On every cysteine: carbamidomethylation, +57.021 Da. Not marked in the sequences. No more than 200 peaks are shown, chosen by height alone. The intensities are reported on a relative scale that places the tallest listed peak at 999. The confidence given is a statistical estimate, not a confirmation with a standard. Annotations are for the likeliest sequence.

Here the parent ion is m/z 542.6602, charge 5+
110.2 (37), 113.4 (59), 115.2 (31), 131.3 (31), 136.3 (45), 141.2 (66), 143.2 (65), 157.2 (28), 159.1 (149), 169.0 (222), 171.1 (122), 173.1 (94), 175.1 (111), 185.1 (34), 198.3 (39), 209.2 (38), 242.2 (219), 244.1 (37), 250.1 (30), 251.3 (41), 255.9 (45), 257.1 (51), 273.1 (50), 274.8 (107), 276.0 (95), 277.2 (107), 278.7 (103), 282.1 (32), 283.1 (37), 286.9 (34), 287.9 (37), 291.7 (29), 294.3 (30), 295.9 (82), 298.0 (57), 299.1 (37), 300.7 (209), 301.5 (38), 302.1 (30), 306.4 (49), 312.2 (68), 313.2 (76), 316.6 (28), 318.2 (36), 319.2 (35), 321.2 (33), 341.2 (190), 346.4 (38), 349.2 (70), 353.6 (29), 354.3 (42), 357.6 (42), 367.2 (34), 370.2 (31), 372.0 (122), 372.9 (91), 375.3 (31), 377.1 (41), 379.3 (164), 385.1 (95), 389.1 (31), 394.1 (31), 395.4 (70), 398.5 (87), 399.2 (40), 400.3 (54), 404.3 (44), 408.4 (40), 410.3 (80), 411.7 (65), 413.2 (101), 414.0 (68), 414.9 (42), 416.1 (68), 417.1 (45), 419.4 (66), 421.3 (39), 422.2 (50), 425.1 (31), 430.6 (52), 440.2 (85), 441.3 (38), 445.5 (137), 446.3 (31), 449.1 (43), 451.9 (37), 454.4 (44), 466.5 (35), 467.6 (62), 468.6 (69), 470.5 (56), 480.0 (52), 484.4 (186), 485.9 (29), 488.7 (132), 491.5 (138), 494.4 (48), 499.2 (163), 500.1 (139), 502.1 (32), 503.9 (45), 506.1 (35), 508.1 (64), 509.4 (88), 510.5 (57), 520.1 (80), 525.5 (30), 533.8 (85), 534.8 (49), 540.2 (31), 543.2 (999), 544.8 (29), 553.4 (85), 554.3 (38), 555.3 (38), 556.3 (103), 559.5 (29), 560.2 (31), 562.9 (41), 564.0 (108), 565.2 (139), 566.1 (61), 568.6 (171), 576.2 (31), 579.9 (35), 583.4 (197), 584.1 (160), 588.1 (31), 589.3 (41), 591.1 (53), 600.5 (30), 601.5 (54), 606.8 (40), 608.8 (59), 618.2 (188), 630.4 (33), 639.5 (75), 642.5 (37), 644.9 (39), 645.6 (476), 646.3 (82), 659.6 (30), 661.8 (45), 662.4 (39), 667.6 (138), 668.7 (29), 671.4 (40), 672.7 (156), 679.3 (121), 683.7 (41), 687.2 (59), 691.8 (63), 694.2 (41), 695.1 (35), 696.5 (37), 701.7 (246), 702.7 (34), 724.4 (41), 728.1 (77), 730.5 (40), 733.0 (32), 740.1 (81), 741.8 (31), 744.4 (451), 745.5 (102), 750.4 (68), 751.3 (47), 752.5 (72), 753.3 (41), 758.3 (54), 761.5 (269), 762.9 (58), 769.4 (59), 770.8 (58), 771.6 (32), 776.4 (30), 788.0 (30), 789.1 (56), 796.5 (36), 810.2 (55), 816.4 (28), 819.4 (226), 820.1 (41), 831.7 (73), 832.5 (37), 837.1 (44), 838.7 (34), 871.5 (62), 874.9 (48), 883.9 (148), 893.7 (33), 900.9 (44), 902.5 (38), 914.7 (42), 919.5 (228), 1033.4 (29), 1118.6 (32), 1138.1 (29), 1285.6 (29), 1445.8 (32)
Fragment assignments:
110.2	imm H
159.1	b2+
175.1	y1+
312.2	y2+
425.1	y3+
553.4	y4+
554.3	y4+ isotope
568.6	y9++
645.6	y17+++
733.0	y12++
758.3	b8-H2O+
761.5	y13++
769.4	y6+
776.4	b8+
788.0	b16++
819.4	y14++
883.9	y15++
Best candidate: GTPASCTTPAEN(deam)GMVVHTQTDKLHR (probable, 90%); GTPASCTTPAENGMVVHTQ(deam)TDKLHR (unlikely, 5%)
Localization is not certain.
PTMs: deamidation on N12
Elemental formula: C111H181N35O40S2
Mass error: -0.0 ppm
From protein: Formate dehydrogenase subunit alpha (BK022_05315, A0A1S1P3A3)
Residues: 75-99
Protein's organism: Methylorubrum extorquens
Observed mass: 2708.265 Da
Order taken from the database: G1-T2, P3-T8, P9-A10, M14-V16, H17-Q19, T20-D21

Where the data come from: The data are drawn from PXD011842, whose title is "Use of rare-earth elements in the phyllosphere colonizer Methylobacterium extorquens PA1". Species: Methylorubrum extorquens PA1. Cells lysed in 8 M urea by sonication, reduced with TCEP, alkylated with iodoacetamide, trypsin-digested, C18-desalted; nanoLC on a 50 cm EASY-Spray C18 column, Orbitrap Fusion DDA top-speed with HCD and ion-trap MS2. The sample: strain: PA1; material: bacterial cells. The protease used was trypsin. Instrument: Orbitrap Fusion, HCD. Fragments were measured at unit resolution, so match them within 0.5 m/z.